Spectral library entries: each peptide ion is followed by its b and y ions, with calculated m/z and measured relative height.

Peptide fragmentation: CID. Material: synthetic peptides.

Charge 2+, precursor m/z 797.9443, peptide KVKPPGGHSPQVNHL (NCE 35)
228.171 50 b2
269.161 50 y2
356.266 190 b3
383.204 50 y3
444.756 10 b9^2
453.318 20 b4
482.272 40 y4
571.789 30 y11^2
610.331 50 y5
620.315 519 y12^2
664.414 50 b7
684.363 569 y13^2
707.383 220 y6
732.397 589 b14^2
733.897 180 y14^2
888.505 160 b9
931.474 30 y8
985.558 10 b10
988.496 40 y9
1045.517 110 y10
1113.616 50 b11
1142.570 130 y11
1212.685 150 b12
1239.623 999 y12
1326.728 100 b13

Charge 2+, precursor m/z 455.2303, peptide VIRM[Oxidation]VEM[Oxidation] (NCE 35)
166.053 400 y1
213.160 280 b2
258.652 80 b4^2
295.096 150 y2
369.261 80 b3
372.707 80 b6^2
394.164 30 y3
405.696 60 y6^2
516.296 50 b4
541.200 50 y4
615.365 529 b5
697.301 929 y5
744.407 999 b6
810.385 60 y6

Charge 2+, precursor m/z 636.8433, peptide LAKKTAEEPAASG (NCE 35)
307.205 10 b6^2
313.223 20 b3
402.198 470 y5
441.318 80 b4
520.293 250 b10^2
531.241 100 y6
542.366 180 b5
544.783 230 y11^2
555.811 999 b11^2
580.301 40 y12^2
599.327 819 b12^2
613.403 140 b6
660.284 10 y7
731.321 40 y8
742.446 240 b7
832.368 30 y9
871.488 689 b8
960.463 110 y10
968.541 20 b9
1039.578 70 b10
1088.558 20 y11
1110.615 30 b11

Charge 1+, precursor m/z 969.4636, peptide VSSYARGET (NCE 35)
462.231 30 y4
508.240 20 b5
533.268 30 y5
664.341 430 b6
696.331 50 y6
721.363 80 b7
783.363 70 y7
850.405 999 b8
870.395 30 y8